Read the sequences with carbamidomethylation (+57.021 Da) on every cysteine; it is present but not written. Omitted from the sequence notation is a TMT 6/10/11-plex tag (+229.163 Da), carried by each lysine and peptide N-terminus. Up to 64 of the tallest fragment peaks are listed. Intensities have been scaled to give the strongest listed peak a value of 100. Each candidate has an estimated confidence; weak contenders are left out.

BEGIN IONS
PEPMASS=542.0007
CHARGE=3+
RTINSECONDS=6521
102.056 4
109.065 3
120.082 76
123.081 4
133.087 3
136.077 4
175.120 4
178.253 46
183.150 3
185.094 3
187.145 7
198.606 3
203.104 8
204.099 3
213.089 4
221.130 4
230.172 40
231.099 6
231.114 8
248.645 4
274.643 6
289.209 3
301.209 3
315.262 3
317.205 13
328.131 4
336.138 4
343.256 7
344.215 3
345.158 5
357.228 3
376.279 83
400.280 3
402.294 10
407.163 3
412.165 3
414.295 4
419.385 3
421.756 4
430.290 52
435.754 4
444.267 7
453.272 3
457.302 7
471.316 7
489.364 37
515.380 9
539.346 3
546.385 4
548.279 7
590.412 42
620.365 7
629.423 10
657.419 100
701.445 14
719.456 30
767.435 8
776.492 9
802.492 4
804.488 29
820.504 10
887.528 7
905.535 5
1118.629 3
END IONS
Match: SLLNFTETLK, probability 99%
Formula: C69[13C]8H128N14[15N]2O21
Precursor mass error: +9.5 ppm
Explained intensity: 74%
Protein: Dihydropteroate synthase DHPS (Dhaf_3883, B8FSB1)
Location: 172-181
Residues the ladder does not order: L3-N4
Fragment ions:
imm. E: 102.056
imm. F: 120.082
internal TE-CO: 203.104
internal TE-H2O: 213.089
intact tag: 230.172
internal TE: 231.099
a1: 289.209
b1: 317.205
y1: 376.279
a2: 402.294
b2: 430.290
y2: 489.364
a3: 515.380
y3: 590.412
a4: 629.423
b4: 657.419
y4-H2O: 701.445
y4: 719.456
a5: 776.492
y5-H2O: 802.492
b5: 804.488
y5: 820.504
b6-H2O: 887.528
b6: 905.535

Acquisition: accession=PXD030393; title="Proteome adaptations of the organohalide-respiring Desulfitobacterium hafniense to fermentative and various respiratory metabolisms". The sample analysed here came from Desulfitobacterium hafniense DCB-2. Sample details: strain: DCB-2; material: cells; extract: OFF-Gel peptide fraction; fraction: 06. Digestion enzyme: trypsin. Which instrument and fragmentation? Orbitrap Fusion Lumos and HCD.